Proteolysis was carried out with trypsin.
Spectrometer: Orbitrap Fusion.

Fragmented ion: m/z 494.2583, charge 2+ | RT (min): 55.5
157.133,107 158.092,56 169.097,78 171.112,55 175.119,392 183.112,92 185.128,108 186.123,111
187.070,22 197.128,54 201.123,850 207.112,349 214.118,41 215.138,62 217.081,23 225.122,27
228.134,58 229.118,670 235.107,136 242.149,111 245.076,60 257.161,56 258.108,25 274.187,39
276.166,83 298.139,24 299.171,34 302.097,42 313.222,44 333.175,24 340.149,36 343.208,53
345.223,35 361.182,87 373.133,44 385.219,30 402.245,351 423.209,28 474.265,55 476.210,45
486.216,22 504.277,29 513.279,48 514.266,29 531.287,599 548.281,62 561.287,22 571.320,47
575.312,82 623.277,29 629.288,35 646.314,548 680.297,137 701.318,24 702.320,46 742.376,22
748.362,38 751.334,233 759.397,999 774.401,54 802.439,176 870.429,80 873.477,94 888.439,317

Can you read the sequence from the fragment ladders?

The 2+ precursor ion, m/z 494.2583, has neutral mass 986.502 Da.

With water plus a proton (19.018) as the starting point, the y ladder from the C-terminus reads:
y1 175.119: +156.101 = R
y2 274.187: +99.068 = V
y3 345.223: +71.036 = A
y4 402.245: +57.022 = G
y5 531.287: +129.042 = E
y6 646.314: +115.027 = D
y7 759.397: +113.083 = L/I
y8 888.439: +129.042 = E
From the end of the y ladder to the whole peptide (MH+): 99.07 = V

With a calculated mass of 986.503 Da, VELDEGAVR is the matched peptide. Telling L from I takes more than these masses.

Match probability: 99%
Marked peaks: y(1)-17 158.092, AV internal 171.112, y(1) 175.119, EG internal 187.070, a(2) 201.123, DE-28 internal 217.081, GAV internal 228.134, b(2) 229.118, DE internal 245.076, y(2)-17 257.161, EGA internal 258.108, y(2) 274.187, DEG internal 302.097, y(3) 345.223, DEGA internal 373.133, y(4)-17 385.219, y(4) 402.245, y(5)-18 513.279, y(5) 531.287, y(6)-17 629.288, y(6) 646.314, y(7)-17 742.376, y(7) 759.397, y(8)-18 870.429, y(8) 888.439